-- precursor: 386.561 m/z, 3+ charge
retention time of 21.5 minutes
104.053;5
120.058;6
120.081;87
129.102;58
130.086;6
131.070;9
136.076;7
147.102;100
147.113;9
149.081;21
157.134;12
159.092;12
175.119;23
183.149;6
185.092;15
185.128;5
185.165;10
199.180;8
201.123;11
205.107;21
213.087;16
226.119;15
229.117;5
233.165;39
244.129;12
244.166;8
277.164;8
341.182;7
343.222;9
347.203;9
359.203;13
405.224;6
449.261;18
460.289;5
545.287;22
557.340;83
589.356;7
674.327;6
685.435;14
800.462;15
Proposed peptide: IFPDKPITAR (99%)
Formula: C54H88N14O14 | Backbone bonds with an ion: 7 of 9 | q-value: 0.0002 | Neutral mass: 1156.661 Da
Fragment annotation: F immonium (120.081), y1 (175.119), internal PD-CO (185.092), internal PD (213.087), a2 (233.165), internal DK (244.129), b6-NH3^2 (341.182), y6^2 (343.222), y3 (347.203), y8^2 (449.261), y4 (460.289), y5 (557.340), y6 (685.435), y7 (800.462)

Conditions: Cleavage enzyme: trypsin. Instrument used: Q Exactive HF. Fragmentation used: HCD.